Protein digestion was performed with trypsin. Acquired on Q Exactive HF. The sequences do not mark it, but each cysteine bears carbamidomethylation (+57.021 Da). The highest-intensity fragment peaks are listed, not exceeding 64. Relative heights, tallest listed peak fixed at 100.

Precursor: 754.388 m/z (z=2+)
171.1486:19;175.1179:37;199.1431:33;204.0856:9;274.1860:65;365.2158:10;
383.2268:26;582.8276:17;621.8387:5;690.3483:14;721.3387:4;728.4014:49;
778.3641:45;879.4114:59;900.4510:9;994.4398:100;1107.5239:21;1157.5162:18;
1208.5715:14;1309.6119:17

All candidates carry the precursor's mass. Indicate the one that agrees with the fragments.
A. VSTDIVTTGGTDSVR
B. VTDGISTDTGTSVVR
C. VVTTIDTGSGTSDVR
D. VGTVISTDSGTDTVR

Option C, VVTTIDTGSGTSDVR. Tally of matched b and y ions: 2 for A, 2 for B, 10 for C and 2 for D.

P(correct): 0.99
Peak annotations: 175.12 y1, 274.19 y2, 721.34 y7, 778.36 y8, 879.41 y9, 994.44 y10, 1107.52 y11, 1208.57 y12, 1309.61 y13, 199.14 b2, 383.23 b4-H2O, 171.15 a2